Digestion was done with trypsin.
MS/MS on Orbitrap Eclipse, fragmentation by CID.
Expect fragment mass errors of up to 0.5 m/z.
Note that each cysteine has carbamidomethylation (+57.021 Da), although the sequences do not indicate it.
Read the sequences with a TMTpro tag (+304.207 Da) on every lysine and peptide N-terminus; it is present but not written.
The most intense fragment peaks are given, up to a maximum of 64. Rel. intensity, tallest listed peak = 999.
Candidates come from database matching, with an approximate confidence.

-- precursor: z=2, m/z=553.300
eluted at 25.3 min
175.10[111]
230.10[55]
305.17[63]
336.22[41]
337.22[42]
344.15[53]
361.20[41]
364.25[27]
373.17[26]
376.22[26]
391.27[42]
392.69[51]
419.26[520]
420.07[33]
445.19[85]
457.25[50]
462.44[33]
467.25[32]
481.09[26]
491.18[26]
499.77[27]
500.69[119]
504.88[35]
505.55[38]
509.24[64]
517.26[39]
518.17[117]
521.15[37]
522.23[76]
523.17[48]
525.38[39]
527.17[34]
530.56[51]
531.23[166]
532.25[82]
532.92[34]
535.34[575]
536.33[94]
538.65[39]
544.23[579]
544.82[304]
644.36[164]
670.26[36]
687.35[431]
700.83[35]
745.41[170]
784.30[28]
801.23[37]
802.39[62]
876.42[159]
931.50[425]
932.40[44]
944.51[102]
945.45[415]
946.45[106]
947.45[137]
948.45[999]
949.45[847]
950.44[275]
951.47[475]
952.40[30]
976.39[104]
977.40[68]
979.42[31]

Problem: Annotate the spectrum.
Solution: [(175.10, "y1"), (361.20, "y3"), (391.27, "a1"), (419.26, "b1"), (420.07, "b1 M+1"), (445.19, "y4-NH3"), (544.23, "p-H2O^2+"), (644.36, "b3"), (670.26, "y6-NH3"), (687.35, "y6"), (745.41, "b4"), (802.39, "b5"), (931.50, "b6"), (932.40, "b6 M+1")]

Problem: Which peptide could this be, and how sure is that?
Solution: NPQTGER, 0.98

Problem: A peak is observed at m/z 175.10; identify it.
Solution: Peak at m/z 175.10, assigned y1: the last residue (R), charge 1+.

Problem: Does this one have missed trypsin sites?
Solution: Count: 0.